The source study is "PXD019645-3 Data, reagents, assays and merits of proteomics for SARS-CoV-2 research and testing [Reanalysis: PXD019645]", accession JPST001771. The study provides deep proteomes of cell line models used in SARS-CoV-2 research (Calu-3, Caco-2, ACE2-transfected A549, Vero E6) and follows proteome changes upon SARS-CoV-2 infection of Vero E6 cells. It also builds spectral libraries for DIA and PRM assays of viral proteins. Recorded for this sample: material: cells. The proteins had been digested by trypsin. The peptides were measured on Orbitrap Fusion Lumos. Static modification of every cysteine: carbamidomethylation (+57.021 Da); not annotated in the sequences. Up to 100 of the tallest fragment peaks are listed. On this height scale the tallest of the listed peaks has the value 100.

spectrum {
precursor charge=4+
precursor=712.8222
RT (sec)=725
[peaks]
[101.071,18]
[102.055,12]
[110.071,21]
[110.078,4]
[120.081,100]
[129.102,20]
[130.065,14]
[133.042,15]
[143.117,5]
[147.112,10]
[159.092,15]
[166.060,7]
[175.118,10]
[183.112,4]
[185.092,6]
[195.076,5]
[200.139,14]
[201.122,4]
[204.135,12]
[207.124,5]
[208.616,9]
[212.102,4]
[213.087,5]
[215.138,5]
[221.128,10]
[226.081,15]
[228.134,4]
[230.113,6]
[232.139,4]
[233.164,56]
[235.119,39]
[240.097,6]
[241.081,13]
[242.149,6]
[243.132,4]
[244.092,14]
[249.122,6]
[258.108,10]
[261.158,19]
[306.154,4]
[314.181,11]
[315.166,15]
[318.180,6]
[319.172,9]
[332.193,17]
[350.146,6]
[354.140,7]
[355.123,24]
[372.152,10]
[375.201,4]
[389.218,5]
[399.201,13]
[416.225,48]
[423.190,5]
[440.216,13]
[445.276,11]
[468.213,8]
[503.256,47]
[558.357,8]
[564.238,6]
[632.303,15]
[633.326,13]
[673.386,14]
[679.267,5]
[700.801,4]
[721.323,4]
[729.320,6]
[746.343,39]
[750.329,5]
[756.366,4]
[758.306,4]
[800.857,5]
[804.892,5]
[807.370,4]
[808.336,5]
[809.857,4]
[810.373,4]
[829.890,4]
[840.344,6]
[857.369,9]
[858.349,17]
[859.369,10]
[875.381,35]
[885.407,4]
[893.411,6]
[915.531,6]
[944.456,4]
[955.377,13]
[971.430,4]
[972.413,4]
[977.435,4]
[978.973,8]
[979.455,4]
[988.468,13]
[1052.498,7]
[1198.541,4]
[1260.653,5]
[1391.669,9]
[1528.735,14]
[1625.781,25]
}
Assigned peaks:
m/z 175.118: y1
m/z 232.139: y2
m/z 319.172: y3
m/z 416.225: y4
m/z 208.616: y4²⁺
m/z 503.256: y5
m/z 632.303: y6
m/z 746.343: y7
m/z 875.381: y8
m/z 988.468: y9
m/z 213.087: b2
m/z 350.146: b3
m/z 679.267: b6
m/z 955.377: b8
m/z 399.201: y4-NH3
m/z 729.320: y7-NH3
m/z 857.369: y8-H2O
m/z 195.076: b2-H2O
m/z 185.092: a2
m/z 306.154: int. PHA
m/z 564.238: int. PHAEE
m/z 102.055: imm. E
m/z 110.071: imm. H
m/z 120.081: imm. F
m/z 159.092: imm. W
Proposed peptides:
* DPHAEEFEDKEWTFVIENESPSGR: 99%
Mods: none
Calculated mass: 2847.2624 Da
Error: -0.9 ppm
Explained intensity: 39%
Neutral mass: 2847.260 Da
Residues whose order the peaks leave open: D1-P2, A4-E6, F7-E8, D9-V15